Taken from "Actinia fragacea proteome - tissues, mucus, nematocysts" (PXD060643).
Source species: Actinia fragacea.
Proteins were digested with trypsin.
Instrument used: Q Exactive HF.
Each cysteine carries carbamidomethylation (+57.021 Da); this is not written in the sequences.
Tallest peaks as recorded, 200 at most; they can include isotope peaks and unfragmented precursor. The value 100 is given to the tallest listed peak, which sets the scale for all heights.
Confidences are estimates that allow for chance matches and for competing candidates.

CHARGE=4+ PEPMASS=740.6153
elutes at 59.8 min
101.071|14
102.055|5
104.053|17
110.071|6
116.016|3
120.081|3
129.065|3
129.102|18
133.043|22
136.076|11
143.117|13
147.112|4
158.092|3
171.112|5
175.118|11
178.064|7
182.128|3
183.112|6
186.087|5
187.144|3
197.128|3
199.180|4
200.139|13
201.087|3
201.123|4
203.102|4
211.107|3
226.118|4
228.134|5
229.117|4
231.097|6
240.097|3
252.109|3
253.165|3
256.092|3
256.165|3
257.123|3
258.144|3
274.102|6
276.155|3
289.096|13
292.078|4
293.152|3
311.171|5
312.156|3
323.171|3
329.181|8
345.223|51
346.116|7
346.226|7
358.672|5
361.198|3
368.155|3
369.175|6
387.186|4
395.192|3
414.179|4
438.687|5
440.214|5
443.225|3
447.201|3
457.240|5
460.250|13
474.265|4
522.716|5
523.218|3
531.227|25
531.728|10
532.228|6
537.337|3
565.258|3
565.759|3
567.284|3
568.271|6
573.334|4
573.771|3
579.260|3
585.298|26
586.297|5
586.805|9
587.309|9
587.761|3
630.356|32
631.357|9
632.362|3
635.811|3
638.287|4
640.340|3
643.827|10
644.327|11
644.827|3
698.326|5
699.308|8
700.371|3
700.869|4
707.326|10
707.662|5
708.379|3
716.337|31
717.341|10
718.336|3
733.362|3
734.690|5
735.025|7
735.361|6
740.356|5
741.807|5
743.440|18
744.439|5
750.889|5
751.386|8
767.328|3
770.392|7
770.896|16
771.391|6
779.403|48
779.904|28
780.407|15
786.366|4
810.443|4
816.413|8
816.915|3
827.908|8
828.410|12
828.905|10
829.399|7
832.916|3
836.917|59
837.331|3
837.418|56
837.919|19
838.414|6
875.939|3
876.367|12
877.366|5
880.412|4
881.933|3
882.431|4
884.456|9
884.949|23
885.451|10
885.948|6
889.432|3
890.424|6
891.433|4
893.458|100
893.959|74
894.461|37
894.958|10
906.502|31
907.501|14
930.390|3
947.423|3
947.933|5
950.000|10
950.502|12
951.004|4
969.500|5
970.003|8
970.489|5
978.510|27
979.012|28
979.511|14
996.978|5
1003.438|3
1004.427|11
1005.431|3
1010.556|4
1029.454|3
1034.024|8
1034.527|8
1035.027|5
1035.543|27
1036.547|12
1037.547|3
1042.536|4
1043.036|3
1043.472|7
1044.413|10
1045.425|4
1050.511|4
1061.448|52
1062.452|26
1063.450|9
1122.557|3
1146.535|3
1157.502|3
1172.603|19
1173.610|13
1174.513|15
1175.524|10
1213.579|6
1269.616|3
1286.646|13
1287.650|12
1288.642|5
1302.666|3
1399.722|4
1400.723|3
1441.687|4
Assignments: 175.118 [y1+ +R], 345.223 [y3+ +GL], 460.250 [y4+ +D], 573.334 [y5+ +I], 630.356 [y6+ +G], 743.440 [y7+ +L], 906.502 [y8+ +Y], 1035.543 [y9+ +E], 1172.603 [y10+ +H], 586.805 [y10++], 1286.646 [y11+ +N], 643.827 [y11++], 1399.722 [y12+ +L], 700.371 [y12++], 750.889 [y13++ +T], 779.403 [y14++ +G], 836.917 [y15++ +D], 893.458 [y16++ +L], 950.000 [y17++ +I], 978.510 [y18++ +G], 1042.536 [y19++ +Q], 1122.557 [y20++ +C], 200.139 [b2+ +KA], 329.181 [b3+ +E], 457.240 [b4+ +Q], 585.298 [b5+ +Q], 293.152 [b5++], 716.337 [b6+ +M], 358.672 [b6++], 876.367 [b7+ +C], 438.687 [b7++], 1004.427 [b8+ +Q], 1061.448 [b9+ +G], 531.227 [b9++], 158.092 [y1-NH3+], 443.225 [y4-NH3+], 770.392 [y14-H2O++], 770.896 [y14-NH3++], 827.908 [y15-H2O++], 884.456 [y16-H2O++], 884.949 [y16-NH3++], 969.500 [y18-H2O++], 970.003 [y18-NH3++], 1034.024 [y19-NH3++], 182.128 [b2-H2O+], 183.112 [b2-NH3+], 311.171 [b3-H2O+], 312.156 [b3-NH3+], 440.214 [b4-NH3+], 567.284 [b5-H2O+], 568.271 [b5-NH3+], 698.326 [b6-H2O+], 699.308 [b6-NH3+], 1044.413 [b9-NH3+], 522.716 [b9-NH3++], 1157.502 [b10-NH3+], 579.260 [b10-NH3++], 1269.616 [b11-H2O+], 143.117 [internal GI-CO], 171.112 [internal GI], 186.087 [internal QG], 201.087 [internal AE], 201.123 [internal LD-CO], 228.134 [internal LN], 229.117 [internal LD], 252.109 [internal NH], 256.092 [internal DGT-H2O], 257.123 [internal QQ], 274.102 [internal DGT], 289.096 [internal CQ], 292.078 [internal MC], 346.116 [internal CQG], 387.186 [internal LDGT], 101.071 [immonium Q], 102.055 [immonium E], 104.053 [immonium M], 110.071 [immonium H], 133.043 [immonium C(cam)], 136.076 [immonium Y], 346.226 [y3+ iso1], 523.218 [b9-NH3++ iso1], 531.728 [b9++ iso1], 532.228 [b9++ iso2], 586.297 [b5+ iso1], 587.309 [y10++ iso1], 631.357 [y6+ iso1], 632.362 [y6+ iso2], 644.327 [y11++ iso1], 644.827 [y11++ iso2], 700.869 [y12++ iso1], 717.341 [b6+ iso1], 744.439 [y7+ iso1], 751.386 [y13++ iso1], 771.391 [y14-NH3++ iso1], 779.904 [y14++ iso1], 780.407 [y14++ iso2], 828.410 [y15-H2O++ iso1], 828.905 [y15-H2O++ iso2], 829.399 [y15-H2O++ iso3], 837.418 [y15++ iso1], 837.919 [y15++ iso2], 838.414 [y15++ iso3], 877.366 [b7+ iso1], 885.451 [y16-NH3++ iso1], 885.948 [y16-NH3++ iso2], 893.959 [y16++ iso1], 894.461 [y16++ iso2], 894.958 [y16++ iso3], 907.501 [y8+ iso1], 950.502 [y17++ iso1], 951.004 [y17++ iso2], 979.012 [y18++ iso1], 979.511 [y18++ iso2], 1005.431 [b8+ iso1], 1034.527 [y19-NH3++ iso1], 1035.027 [y19-NH3++ iso2], 1036.547 [y9+ iso1], 1037.547 [y9+ iso2], 1043.036 [y19++ iso1], 1045.425 [b9-NH3+ iso1], 1062.452 [b9+ iso1], 1063.450 [b9+ iso2], 1173.610 [y10+ iso1], 1287.650 [y11+ iso1], 1288.642 [y11+ iso2], 1400.723 [y12+ iso1]
ID: KAEQQMCQGILDGTLNHEYLGIDGLR
Estimated confidence: 99%
Modified residues: only the fixed ones
Chemical formula: C125H203N37O42S2
Precursor error: -0.2 ppm
Intensity explained: 83%
Bonds covered: 23 of 25
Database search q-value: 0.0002
Neutral mass: 2958.432 Da